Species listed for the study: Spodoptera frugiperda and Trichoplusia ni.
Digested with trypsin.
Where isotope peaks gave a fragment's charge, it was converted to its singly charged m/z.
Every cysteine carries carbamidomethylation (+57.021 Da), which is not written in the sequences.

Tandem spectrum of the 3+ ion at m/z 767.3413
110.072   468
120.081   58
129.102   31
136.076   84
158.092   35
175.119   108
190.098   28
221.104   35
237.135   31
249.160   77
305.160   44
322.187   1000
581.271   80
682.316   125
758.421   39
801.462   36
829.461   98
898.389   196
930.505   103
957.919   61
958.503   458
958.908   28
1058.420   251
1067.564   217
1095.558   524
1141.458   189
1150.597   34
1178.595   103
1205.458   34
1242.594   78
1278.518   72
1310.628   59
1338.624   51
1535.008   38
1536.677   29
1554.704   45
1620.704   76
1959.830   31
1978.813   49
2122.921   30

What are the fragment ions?
110.072 imm H, 120.081 imm F, 136.076 imm Y, 158.092 y1-NH3, 175.119 y1, 249.160 a2, 305.160 y2-NH3, 322.187 y2, 581.271 y5, 682.316 y6, 758.421 b6, 801.462 a7, 829.461 b7, 898.389 y8, 930.505 a8, 958.503 b8, 1058.420 y9, 1067.564 a9, 1095.558 b9, 1141.458 y10-CH4SO, 1178.595 b10-CH4SO, 1205.458 y10, 1242.594 b10, 1278.518 y11-CH4SO, 1338.624 b11-CH4SO, 1554.704 b13-CH4SO, 1978.813 b17, 2122.921 y18-CH4SO

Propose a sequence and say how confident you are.
LYDRPLAEHM[Oxidation]CSETSGDFR (0.99)